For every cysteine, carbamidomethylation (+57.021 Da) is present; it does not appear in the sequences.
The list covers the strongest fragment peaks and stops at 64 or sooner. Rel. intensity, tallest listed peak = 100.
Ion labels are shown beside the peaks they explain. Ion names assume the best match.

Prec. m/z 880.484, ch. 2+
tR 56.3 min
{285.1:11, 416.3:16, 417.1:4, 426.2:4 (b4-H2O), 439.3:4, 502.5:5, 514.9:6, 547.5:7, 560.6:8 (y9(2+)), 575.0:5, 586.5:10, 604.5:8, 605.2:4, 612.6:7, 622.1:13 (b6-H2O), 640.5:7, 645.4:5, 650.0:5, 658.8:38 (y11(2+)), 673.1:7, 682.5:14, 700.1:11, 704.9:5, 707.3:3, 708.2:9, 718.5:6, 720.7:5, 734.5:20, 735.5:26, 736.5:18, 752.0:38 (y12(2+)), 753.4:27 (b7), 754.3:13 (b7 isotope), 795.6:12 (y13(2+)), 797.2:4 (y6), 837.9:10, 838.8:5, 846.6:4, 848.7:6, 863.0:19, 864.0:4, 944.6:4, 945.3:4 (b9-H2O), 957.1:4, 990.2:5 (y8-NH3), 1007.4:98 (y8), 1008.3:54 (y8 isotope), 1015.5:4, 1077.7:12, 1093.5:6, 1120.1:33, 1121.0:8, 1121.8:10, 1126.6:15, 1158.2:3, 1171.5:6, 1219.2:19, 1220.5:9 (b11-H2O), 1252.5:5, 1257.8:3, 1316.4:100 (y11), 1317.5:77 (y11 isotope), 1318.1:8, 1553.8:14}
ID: LGSWPVLPIFQVM[Oxidation]EK
Posterior probability: 99%
Mods: oxidation on M13; Calculated mass: 1758.9379 Da; Share of listed intensity explained: 54%; Backbone bonds with an ion: 6 of 14; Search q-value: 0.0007; Organism: Trichococcus patagoniensis; Observed mass: 1758.953 Da; Order not shown by the fragments: L1-G2, P5-V6, P8-I9, F10-K15

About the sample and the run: organism=Trichococcus patagoniensis. Conditions of this sample: strain: DSM 18806T; material: cells; treatment: growth at 30 °C; extract: French press lysate, in-gel tryptic digest; fraction: gel slice b. The proteins had been digested by trypsin. Peptides were fragmented with CID and the spectra were recorded on LTQ Orbitrap. Low-resolution MS/MS; allow 0.5 m/z on fragment masses.